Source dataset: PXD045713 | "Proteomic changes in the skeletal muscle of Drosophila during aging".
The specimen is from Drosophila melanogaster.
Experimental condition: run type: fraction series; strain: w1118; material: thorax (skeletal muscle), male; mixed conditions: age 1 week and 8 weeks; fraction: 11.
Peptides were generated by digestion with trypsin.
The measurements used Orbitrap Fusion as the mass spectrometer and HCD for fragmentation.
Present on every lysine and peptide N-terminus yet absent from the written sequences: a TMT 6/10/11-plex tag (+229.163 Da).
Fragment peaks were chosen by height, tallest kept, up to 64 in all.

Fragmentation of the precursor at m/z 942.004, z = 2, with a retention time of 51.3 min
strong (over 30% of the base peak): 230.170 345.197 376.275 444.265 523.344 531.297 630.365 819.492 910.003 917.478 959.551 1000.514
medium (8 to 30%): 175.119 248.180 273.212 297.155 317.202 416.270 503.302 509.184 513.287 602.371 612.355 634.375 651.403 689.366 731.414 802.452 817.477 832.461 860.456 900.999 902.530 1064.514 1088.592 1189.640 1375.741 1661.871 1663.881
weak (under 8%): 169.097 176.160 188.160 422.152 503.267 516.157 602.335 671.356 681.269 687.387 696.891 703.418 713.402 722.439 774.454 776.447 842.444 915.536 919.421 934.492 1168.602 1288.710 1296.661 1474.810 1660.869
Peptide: DVSVTEGM(+15.99)PAQFK
Posterior probability: 99%
Monoisotopic mass: 1881.9912 Da; Intensity explained: 81%
Explained peaks:
- 169.10: int. PA
- 230.17: intact tag
- 297.16: int. PAQ
- 317.20: a1+
- 345.20: b1+
- 376.28: y1+
- 416.27: a2+
- 444.27: b2+
- 503.30: a3+
- 513.29: b3-H2O+
- 523.34: y2+
- 531.30: b3+
- 602.37: a4+
- 612.36: b4-H2O+
- 630.37: b4+
- 634.38: y3-NH3+
- 651.40: y3+
- 703.42: a5+
- 713.40: b5-H2O+
- 722.44: y4+
- 731.41: b5+
- 819.49: y5+
- 832.46: a6+
- 842.44: b6-H2O+
- 860.46: b6+
- 902.53: y6-CH4SO+
- 910.00: parent-CH4SO++
- 917.48: b7+
- 959.55: y7-CH4SO+
- 1000.51: b8-CH4SO+
- 1064.51: b8+
- 1088.59: y8-CH4SO+
- 1168.60: b10-CH4SO+
- 1189.64: y9-CH4SO+
- 1288.71: y10-CH4SO+
- 1296.66: b11-CH4SO+
- 1375.74: y11-CH4SO+
- 1474.81: y12-CH4SO+